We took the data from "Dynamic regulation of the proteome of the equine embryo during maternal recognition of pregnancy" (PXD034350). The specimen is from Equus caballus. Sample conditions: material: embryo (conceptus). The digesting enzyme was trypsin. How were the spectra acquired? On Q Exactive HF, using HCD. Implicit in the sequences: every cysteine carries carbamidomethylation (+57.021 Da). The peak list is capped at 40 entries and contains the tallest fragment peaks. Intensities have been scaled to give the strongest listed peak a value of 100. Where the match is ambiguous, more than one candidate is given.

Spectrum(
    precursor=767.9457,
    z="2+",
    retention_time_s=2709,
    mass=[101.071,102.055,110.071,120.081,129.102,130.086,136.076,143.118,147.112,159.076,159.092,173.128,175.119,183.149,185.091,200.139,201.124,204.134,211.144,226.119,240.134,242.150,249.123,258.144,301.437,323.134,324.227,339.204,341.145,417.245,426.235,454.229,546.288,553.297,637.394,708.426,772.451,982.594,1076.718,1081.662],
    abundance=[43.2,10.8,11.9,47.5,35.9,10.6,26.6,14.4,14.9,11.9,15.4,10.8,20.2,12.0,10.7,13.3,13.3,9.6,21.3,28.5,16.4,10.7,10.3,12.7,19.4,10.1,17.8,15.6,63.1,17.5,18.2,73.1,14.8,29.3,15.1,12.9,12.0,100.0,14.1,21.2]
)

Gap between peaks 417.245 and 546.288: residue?
The gap equals 129.043 and corresponds to glutamate (E), which has a residue mass of 129.043.

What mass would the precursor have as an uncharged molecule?
1533.877 Da [(m/z − 1.00728) × 2].

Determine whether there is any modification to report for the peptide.
Nope.

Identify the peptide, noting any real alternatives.
#1 DPQLVPILIEAAQK	confident

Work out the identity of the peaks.
imm Q	101.071
imm E	102.055
y1-H2O	129.102
y1-NH3	130.086
y1	147.112
internal PI-CO	183.149
a2	185.091
internal PI	211.144
internal PQ	226.119
internal QL	242.150
y2-NH3	258.144
b3-H2O	323.134
internal PIL	324.227
internal PQL	339.204
b3	341.145
y4	417.245
a4	426.235
b4	454.229
y5	546.288
b5	553.297
internal PILIEA	637.394
y7	772.451
y9	982.594
y10	1081.662

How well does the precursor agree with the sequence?
The calculated value is m/z 767.9456, and the resulting error is +0.1 ppm.

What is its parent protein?
Sterol-4-alpha-carboxylate 3-dehydrogenase, decarboxylating (NSDHL, F6V9H5), residues 208 to 221; the same sequence is also encoded elsewhere (other genes: 1).

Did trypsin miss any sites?
None.

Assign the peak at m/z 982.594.
m/z 982.594 = y9; the last 9 residues (PILIEAAQK), charge 1+.